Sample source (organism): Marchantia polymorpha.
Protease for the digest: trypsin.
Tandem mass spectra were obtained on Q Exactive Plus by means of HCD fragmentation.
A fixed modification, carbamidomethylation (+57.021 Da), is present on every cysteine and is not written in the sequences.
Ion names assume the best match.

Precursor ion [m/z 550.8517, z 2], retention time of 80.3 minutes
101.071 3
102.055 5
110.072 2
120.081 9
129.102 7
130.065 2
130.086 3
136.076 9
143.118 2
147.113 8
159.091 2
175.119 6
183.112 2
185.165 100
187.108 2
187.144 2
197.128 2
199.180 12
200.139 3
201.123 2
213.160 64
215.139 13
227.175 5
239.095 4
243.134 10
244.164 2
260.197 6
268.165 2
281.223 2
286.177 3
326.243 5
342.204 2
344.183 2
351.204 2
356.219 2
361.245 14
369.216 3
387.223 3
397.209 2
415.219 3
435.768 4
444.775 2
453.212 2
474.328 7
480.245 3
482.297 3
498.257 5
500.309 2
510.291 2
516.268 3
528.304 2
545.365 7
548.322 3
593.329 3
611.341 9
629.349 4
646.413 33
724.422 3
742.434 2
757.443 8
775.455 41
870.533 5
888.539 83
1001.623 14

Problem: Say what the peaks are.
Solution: immonium E 102.055; y1-H2O 129.102; y1-NH3 130.086; y1 147.113; a2 185.165; internal LT-CO 187.144; internal LT-H2O 197.128; internal LL-CO 199.180; b2 213.160; internal LT 215.139; internal LL 227.175; internal LE 243.134; y2 260.197; internal TAL-H2O 268.165; internal TAL 286.177; b3 326.243; internal LET 344.183; internal LLE 356.219; y3 361.245; internal TALT 387.223; internal LETA 415.219; y8-H2O++ 435.768; y8++ 444.775; y4 474.328; y5 545.365; y6 646.413; y7-H2O 757.443; y7 775.455; y8-H2O 870.533; y8 888.539; y9 1001.623

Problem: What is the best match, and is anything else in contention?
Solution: {"VLLETALTLK": "firm"}